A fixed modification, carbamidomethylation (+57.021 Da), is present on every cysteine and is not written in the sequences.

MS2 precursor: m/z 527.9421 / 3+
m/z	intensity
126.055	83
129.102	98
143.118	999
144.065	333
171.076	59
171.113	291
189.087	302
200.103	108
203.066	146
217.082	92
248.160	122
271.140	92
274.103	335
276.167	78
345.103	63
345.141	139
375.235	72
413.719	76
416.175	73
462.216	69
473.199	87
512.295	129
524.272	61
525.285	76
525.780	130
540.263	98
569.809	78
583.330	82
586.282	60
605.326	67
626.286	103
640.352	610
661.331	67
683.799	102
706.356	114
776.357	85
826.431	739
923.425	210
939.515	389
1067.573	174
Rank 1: AVSDAAQLWGAHVTR (very strong)
Modifications: none | Chemical formula: C69H108N22O21 | Precursor error: -0.9 ppm | Explained intensity: 69% | Bonds covered: 11 of 14 | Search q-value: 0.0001 | Observed mass: 1580.804 Da | Order taken from the database: A1-V2, S3-D4, T14-R15
Peak annotations: 143.12 a2, 171.11 b2, 200.10 AQ internal, 203.07 SD internal, 271.14 AAQ internal, 274.10 SDA internal, 276.17 y2, 345.14 SDAA internal, 375.24 y3, 413.72 y7++, 512.30 y4, 525.29 y9-H2O++, 525.78 y9-NH3++, 569.81 y10++, 583.33 y5, 605.33 y11++, 640.35 y6, 706.36 y13++, 826.43 y7, 939.52 y8, 1067.57 y9

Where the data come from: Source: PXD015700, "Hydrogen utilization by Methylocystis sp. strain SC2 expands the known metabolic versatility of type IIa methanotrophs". The sample comes from Methylocystis hydrogenophila. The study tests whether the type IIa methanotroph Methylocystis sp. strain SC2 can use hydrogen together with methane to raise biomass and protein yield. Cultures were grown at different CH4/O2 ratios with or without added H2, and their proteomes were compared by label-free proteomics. Experimental condition: strain: SC2; material: cells. Proteolysis was carried out with trypsin. The peptides were measured on Q Exactive.